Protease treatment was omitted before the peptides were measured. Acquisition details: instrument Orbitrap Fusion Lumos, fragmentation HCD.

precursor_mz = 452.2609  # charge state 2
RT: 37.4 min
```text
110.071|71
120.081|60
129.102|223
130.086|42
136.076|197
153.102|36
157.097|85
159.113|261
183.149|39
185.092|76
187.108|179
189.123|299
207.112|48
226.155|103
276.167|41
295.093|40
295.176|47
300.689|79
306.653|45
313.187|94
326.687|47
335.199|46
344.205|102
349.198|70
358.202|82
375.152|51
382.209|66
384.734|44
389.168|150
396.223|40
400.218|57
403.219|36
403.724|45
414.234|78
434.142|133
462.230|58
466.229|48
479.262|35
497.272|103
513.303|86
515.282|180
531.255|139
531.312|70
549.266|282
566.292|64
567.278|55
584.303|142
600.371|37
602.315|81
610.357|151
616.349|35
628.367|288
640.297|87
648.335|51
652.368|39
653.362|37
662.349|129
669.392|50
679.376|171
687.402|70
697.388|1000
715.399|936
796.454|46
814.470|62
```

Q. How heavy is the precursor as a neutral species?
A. (m/z − 1.00728) × 2 = 902.507 Da.

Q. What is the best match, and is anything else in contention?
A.
1. SPKTTISVA, probability 99%

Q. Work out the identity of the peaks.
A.
- y2, 189.123
- b2, 185.092
- b3, 313.187
- b4, 414.234
- b5, 515.282
- b6, 628.367
- b7, 715.399
- b7²⁺, 358.202
- b8, 814.470
- b3-H2O, 295.176
- b4-H2O, 396.223
- b5-H2O, 497.272
- b6-H2O, 610.357
- b7-H2O, 697.388
- b7-H2O²⁺, 349.198
- b8-H2O, 796.454
- a2, 157.097
- a6, 600.371
- a7, 687.402
- int SV-CO, 159.113
- int SV, 187.108
- int PK, 226.155
- int TTIS, 403.219